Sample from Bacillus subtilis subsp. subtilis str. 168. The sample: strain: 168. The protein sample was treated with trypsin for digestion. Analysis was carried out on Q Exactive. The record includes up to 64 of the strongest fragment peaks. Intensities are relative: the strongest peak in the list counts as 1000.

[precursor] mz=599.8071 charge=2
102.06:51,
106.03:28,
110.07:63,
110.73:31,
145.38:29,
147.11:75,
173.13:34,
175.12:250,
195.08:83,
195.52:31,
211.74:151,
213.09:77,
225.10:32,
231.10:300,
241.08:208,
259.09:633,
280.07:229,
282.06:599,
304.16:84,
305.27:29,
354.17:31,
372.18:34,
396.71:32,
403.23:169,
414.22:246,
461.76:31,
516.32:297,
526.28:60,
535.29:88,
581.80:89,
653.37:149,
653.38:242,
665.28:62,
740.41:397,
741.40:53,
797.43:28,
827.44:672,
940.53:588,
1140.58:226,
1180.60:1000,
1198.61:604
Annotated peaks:
  102.06 a1
  110.07 imm. H
  175.12 y1
  225.10 internal SH
  231.10 a2
  241.08 b2-18
  259.09 b2
  304.16 y2
  354.17 b3-18
  372.18 b3
  403.23 y3
  414.22 y7(2+)
  461.76 y8-18(2+)
  516.32 y4
  526.28 y9-18(2+)
  535.29 y9(2+)
  653.37 y5
  740.41 y6
  827.44 y7
  940.53 y8
  1198.61 parent
Top hit: EELSSHLVER 99%
Modified residues: none; Elemental formula: C50H83N15O19; Calculated mass: 1197.5990 Da; Intensity explained: 61%; Backbone bonds with an ion: 9 of 9; Protein match: Chaperone protein DnaK (dnaK, P17820); Residues: 276-285; Specificity: one end was not made by the enzyme; Stretches of unproven order: none